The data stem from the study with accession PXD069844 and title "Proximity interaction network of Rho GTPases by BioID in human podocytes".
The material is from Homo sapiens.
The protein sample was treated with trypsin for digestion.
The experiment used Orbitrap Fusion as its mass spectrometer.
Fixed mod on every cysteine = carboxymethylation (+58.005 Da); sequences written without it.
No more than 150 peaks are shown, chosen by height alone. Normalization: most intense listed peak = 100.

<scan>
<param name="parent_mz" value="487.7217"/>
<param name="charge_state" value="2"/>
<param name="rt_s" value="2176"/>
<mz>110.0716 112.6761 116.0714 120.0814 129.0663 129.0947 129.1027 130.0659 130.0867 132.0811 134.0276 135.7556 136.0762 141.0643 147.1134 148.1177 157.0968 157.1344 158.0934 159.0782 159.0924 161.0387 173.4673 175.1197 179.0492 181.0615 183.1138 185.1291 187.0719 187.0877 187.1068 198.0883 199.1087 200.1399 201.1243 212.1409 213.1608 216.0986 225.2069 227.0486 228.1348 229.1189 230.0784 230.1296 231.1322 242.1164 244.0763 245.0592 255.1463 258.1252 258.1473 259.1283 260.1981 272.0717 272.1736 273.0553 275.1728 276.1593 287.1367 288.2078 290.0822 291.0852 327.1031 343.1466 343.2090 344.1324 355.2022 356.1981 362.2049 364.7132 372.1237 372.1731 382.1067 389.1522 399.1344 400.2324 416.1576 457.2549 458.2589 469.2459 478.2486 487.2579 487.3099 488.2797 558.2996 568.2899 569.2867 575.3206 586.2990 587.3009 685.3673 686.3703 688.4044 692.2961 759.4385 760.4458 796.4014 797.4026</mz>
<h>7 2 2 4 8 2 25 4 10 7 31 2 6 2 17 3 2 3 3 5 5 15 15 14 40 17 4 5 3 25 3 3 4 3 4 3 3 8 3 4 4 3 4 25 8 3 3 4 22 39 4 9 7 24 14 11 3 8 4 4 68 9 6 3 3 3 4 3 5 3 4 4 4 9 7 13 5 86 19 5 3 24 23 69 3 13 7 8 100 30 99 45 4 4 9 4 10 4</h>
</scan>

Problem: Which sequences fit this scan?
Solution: {"CQVEGGAPR": "99%"}

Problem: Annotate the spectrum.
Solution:
m/z 129.0663: internal GA
m/z 134.0276: a1
m/z 158.0934: y1-NH3
m/z 159.0782: internal EG-CO
m/z 175.1197: y1
m/z 187.0719: internal EG
m/z 200.1399: internal QV-CO
m/z 201.1243: internal VE-CO
m/z 228.1348: internal QV
m/z 229.1189: internal VE
m/z 255.1463: y2-NH3
m/z 272.0717: b2-H2O
m/z 272.1736: y2
m/z 273.0553: b2-NH3
m/z 290.0822: b2
m/z 291.0852: b2 isotope
m/z 343.2090: y3
m/z 372.1237: b3-NH3
m/z 389.1522: b3
m/z 400.2324: y4
m/z 457.2549: y5
m/z 458.2589: y5 isotope
m/z 568.2899: y6-H2O
m/z 586.2990: y6
m/z 587.3009: y6 isotope
m/z 685.3673: y7
m/z 686.3703: y7 isotope
m/z 796.4014: y8-NH3
m/z 797.4026: y8-NH3 isotope

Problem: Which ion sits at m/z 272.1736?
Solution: Ion: y2. m/z: 272.1736. Corresponds to the last 2 residues (PR), charge 1+.

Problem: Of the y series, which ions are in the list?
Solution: y1, y2, y3, y4, y5, y6 and y7.

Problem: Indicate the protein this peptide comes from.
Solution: Intercellular adhesion molecule 1 (ICAM1, P05362), residues 135 to 143.

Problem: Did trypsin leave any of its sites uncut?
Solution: Count: 0.